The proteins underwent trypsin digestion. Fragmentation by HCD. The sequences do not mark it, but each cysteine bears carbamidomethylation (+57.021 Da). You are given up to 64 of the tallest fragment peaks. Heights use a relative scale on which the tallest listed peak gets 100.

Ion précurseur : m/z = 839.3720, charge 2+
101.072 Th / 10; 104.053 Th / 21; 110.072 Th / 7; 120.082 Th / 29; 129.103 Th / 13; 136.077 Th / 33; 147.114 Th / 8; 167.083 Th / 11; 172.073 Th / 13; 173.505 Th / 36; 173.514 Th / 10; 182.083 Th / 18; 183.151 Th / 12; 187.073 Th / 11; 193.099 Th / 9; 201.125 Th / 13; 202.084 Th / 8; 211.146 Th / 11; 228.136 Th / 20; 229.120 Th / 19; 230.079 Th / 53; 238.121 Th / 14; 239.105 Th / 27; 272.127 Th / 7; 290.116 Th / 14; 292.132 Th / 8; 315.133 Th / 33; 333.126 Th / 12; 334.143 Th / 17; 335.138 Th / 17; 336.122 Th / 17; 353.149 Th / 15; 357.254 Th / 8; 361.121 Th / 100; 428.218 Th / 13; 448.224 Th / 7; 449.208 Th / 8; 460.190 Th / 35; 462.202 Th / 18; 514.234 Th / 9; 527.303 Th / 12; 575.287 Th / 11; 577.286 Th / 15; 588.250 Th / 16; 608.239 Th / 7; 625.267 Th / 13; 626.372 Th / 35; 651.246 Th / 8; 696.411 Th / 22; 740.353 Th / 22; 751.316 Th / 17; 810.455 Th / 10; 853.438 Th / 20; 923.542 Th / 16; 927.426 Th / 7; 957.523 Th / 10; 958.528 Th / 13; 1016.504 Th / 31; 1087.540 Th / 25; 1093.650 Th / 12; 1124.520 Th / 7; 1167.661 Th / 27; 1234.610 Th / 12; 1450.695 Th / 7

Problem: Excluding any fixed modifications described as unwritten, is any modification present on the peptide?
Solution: Negative.

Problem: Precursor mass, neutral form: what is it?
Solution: Taking the proton mass 1.00728 off the m/z and then multiplying by 2 gives 1676.729 Da.

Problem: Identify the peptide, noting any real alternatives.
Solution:
1. NDMVQYFGEQINGY [99%]

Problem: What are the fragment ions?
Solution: 182.083 is y1, 239.105 is y2, 353.149 is y3, 927.426 is y8, 230.079 is b2, 361.121 is b3, 460.190 is b4, 588.250 is b5, 751.316 is b6, 335.138 is y3-H2O, 336.122 is y3-NH3, 448.224 is y4-H2O, 449.208 is y4-NH3, 202.084 is a2, 333.126 is a3, 315.133 is int. GEQ, 334.143 is int. FGE, 428.218 is int. GEQI, 462.202 is int. FGEQ, 101.072 is immonium Q, 104.053 is immonium M, 120.082 is immonium F, 136.077 is immonium Y

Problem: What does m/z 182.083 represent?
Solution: The ion at m/z 182.083 is y1, corresponding to the last residue (Y), charge 1+.

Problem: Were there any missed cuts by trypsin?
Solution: Missed sites: 0.

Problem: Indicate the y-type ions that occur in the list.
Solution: y1, y2, y3 and y8.

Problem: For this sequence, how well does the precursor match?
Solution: The theoretical m/z is 839.3643, which gives an error of +9.2 ppm.